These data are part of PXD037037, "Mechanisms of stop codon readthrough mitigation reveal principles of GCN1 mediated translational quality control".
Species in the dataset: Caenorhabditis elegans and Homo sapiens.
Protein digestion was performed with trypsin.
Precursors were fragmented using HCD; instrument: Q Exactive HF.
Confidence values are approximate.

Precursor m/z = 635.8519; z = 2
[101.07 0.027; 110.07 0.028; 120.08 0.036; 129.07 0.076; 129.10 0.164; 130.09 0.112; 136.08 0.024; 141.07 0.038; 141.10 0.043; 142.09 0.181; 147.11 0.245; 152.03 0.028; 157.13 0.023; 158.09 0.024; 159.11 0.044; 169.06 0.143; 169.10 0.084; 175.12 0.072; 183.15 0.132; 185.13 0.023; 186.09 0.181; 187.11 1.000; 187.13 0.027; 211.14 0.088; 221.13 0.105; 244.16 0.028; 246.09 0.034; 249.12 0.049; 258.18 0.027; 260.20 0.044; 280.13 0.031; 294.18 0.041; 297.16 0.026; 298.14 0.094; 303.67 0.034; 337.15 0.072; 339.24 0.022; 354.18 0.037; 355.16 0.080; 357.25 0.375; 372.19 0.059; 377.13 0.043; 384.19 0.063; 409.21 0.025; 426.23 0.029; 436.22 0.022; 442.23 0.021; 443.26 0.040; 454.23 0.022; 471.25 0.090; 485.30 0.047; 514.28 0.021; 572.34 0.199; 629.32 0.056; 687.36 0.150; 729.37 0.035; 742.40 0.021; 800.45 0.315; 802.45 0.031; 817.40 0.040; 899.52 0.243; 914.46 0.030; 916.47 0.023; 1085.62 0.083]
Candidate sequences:
1) GQK[Carboxymethyl]VLDSGAPIK, likely
Observed mass: 1269.689 Da
Marked peaks:
[101.07 0.027 Q immonium; 110.07 0.028 unknown; 120.08 0.036 unknown; 129.07 0.076 int GA; 129.10 0.164 y1-H2O; 130.09 0.112 y1-NH3; 136.08 0.024 unknown; 141.07 0.038 unknown; 141.10 0.043 int AP-CO; 142.09 0.181 unknown; 147.11 0.245 y1; 152.03 0.028 unknown; 157.13 0.023 unknown; 158.09 0.024 a2; 159.11 0.044 unknown; 169.06 0.143 b2-NH3; 169.10 0.084 int AP; 175.12 0.072 unknown; 183.15 0.132 int PI-CO; 185.13 0.023 unknown; 186.09 0.181 b2; 187.11 1.000 unknown; 187.13 0.027 unknown; 211.14 0.088 int PI; 221.13 0.105 unknown; 244.16 0.028 unknown; 246.09 0.034 unknown; 249.12 0.049 unknown; 258.18 0.027 unknown; 260.20 0.044 y2; 280.13 0.031 unknown; 294.18 0.041 unknown; 297.16 0.026 unknown; 298.14 0.094 unknown; 303.67 0.034 unknown; 337.15 0.072 unknown; 339.24 0.022 y3-H2O; 354.18 0.037 b3-H2O; 355.16 0.080 b3-NH3; 357.25 0.375 y3; 372.19 0.059 b3; 377.13 0.043 unknown; 384.19 0.063 unknown; 409.21 0.025 unknown; 426.23 0.029 unknown; 436.22 0.022 unknown; 442.23 0.021 unknown; 443.26 0.040 a4; 454.23 0.022 b4-NH3; 471.25 0.090 b4; 485.30 0.047 y5; 514.28 0.021 int K[Carboxymethyl]VLD; 572.34 0.199 y6; 629.32 0.056 unknown; 687.36 0.150 y7; 729.37 0.035 unknown; 742.40 0.021 unknown; 800.45 0.315 y8; 802.45 0.031 unknown; 817.40 0.040 unknown; 899.52 0.243 y9; 914.46 0.030 b9; 916.47 0.023 unknown; 1085.62 0.083 y10]